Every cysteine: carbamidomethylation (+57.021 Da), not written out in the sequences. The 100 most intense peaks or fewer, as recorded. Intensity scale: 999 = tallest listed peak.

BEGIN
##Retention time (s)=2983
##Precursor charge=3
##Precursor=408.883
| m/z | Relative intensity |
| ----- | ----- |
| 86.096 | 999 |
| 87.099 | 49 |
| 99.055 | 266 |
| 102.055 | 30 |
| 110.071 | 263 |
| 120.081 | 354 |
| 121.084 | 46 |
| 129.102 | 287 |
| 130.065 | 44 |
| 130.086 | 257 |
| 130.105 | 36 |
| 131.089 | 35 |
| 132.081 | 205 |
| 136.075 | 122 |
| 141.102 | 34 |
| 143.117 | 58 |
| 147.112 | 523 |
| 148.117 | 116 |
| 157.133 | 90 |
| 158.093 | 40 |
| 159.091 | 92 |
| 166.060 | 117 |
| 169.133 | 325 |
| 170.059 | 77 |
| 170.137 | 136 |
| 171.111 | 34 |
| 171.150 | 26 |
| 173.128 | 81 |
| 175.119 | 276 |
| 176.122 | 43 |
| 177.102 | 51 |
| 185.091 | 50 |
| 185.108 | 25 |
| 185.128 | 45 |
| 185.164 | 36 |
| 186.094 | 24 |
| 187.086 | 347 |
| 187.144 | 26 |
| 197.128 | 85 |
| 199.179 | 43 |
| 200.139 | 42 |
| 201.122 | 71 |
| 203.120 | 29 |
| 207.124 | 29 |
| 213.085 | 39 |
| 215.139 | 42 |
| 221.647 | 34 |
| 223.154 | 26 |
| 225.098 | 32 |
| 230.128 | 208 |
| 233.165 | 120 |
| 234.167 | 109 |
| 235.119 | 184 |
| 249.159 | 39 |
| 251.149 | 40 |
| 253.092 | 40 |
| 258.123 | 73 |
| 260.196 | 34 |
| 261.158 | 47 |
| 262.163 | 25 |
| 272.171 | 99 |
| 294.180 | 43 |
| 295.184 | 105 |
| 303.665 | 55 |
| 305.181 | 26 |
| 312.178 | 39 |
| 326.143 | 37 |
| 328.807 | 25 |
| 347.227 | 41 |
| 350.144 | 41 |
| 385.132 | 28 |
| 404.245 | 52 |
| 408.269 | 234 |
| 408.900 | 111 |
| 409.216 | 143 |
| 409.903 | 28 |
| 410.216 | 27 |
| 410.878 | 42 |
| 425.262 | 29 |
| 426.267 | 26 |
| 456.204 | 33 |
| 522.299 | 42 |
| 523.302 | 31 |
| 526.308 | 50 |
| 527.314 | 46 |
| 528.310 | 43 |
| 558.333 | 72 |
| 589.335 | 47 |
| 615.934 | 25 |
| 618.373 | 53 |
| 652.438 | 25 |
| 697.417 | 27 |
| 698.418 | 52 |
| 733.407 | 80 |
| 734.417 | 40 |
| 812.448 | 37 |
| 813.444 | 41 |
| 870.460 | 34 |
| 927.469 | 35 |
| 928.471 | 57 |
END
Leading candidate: AWPHDTIGSLK (confidence 98%)
Modified residues: none | Chemical formula: C56H85N15O16 | Share of listed intensity explained: 36% | Protein: Transmembrane and ubiquitin-like domain-containing protein 1 (TMUB1, Q9BVT8) | Species: Homo sapiens | Order not shown by the fragments: A1-W2, T6-I7
Marked peaks: {"147.112": "y1", "260.196": "y2", "347.227": "y3", "404.245": "y4", "618.373": "y6", "733.407": "y7", "870.460": "y8", "258.123": "b2", "129.102": "y1-H2O", "130.086": "y1-NH3", "230.128": "a2", "350.144": "internal PHD", "86.096": "imm. L/I", "110.071": "imm. H", "159.091": "imm. W", "87.099": "imm. L/I isotope", "130.105": "y1-H2O isotope", "131.089": "y1-NH3 isotope", "148.117": "y1 isotope"}

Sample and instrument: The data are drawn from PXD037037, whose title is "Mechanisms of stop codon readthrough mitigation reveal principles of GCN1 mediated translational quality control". Species in the dataset: Caenorhabditis elegans and Homo sapiens. The proteins had been digested by trypsin. The mass spectrometer used was Q Exactive HF, with HCD as the fragmentation method.